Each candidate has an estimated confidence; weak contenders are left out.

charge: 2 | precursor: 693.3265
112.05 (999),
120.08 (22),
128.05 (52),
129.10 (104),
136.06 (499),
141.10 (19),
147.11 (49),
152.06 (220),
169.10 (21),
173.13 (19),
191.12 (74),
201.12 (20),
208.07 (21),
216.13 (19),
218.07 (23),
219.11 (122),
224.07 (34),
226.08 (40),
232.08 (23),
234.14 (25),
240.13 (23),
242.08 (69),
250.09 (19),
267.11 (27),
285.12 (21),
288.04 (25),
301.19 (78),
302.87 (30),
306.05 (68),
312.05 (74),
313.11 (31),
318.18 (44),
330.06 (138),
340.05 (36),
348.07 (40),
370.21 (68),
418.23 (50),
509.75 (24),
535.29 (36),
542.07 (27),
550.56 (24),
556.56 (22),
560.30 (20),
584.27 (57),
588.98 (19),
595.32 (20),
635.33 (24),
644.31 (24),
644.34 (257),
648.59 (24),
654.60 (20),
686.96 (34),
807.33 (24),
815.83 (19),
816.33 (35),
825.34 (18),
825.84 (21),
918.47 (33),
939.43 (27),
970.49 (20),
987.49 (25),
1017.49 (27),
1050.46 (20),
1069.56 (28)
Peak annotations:
147.11: y1
301.19: y3
939.43: y8
584.27: y10++
219.11: b2
318.18: b3
918.47: b8
129.10: y1-H2O
370.21: y4-H3PO4
970.49: y9-H3PO4
1050.46: y9-H2O
1069.56: y10-H3PO4
535.29: y10-H3PO4++
644.31: b6-H2O
987.49: b9-H3PO4
191.12: a2
644.34: precursor-H3PO4++
120.08: imm F
Best hit: AFVESQQKS(+79.97)PGK
Estimated probability: 0.98
Calculated monoisotopic mass: 1384.6388 Da; Intensity explained: 26%; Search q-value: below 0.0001

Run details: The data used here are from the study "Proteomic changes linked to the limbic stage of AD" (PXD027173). The sample was obtained from Homo sapiens. Enzyme used for proteolysis: trypsin. Setup: Q Exactive HF, HCD.